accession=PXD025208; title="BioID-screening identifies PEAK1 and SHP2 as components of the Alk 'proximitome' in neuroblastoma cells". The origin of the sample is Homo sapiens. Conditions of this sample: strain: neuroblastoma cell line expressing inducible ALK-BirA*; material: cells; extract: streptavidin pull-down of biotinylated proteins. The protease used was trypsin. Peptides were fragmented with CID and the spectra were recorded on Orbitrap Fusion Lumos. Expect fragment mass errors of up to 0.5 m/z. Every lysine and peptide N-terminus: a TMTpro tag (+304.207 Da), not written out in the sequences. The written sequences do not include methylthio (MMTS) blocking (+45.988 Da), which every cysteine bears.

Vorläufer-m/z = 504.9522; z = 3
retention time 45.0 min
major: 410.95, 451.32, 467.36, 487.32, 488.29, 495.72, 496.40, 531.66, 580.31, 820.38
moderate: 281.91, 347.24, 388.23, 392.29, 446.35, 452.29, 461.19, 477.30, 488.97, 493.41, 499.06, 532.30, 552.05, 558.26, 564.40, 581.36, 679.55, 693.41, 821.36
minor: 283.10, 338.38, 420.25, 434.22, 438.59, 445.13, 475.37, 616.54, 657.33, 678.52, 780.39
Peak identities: 451.32 y1 | 580.31 y2 | 693.41 y3 | 434.22 b1 | 820.38 b4 | 410.95 b4(2+) | 467.36 b5(2+) | 531.66 b6(2+) | 338.38 y3-H2O(2+) | 499.06 precursor-H2O(3+) | 452.29 y1+i | 581.36 y2+i
ID: EEEQIEK
Estimated probability: 99%
Modifications: only the fixed ones | Formula: C53[13C]14H111N11[15N]4O23 | Calculated mass: 1511.8328 Da | Precursor error: +1.3 ppm | Cleavages seen: 4 of 6 | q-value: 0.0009 | Source protein: Microtubule-associated protein 2 (MAP2, P11137) | Species: Homo sapiens | Measured neutral mass: 1511.835 Da